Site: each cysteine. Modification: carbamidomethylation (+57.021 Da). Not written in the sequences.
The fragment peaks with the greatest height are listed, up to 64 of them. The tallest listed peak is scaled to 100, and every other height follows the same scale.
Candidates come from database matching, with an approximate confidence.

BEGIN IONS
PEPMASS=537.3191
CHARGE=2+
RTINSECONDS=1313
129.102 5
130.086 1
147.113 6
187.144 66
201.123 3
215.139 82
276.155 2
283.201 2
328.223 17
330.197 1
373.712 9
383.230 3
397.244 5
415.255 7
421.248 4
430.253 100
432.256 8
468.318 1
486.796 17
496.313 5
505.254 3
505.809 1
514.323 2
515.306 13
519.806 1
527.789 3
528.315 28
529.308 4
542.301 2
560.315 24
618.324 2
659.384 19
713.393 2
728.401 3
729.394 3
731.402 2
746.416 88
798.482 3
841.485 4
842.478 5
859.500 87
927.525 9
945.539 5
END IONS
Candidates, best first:
* TLLSVQREK [very strong, 99%]
Formula: C46H84N14O15
Calculated monoisotopic mass: 1072.6241 Da
Precursor mass error: -0.4 ppm
Explained intensity: 93%
Measured neutral mass: 1072.624 Da
Stretches of unproven order: none
Annotation:
147.113  y1
276.155  y2
432.256  y3
560.315  y4
659.384  y5
330.197  y5 2+
746.416  y6
373.712  y6 2+
859.500  y7
430.253  y7 2+
486.796  y8 2+
215.139  b2
328.223  b3
415.255  b4
514.323  b5
798.482  b7
927.525  b8
129.102  y1-H2O
130.086  y1-NH3
542.301  y4-H2O
728.401  y6-H2O
729.394  y6-NH3
841.485  y7-H2O
842.478  y7-NH3
421.248  y7-H2O 2+
397.244  b4-H2O
496.313  b5-H2O
187.144  a2
528.315  precursor-H2O 2+
201.123  int LS

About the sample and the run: Sample conditions: run type: standard. Note that fragmentation was by HCD. Origin: chemical peptide synthesis.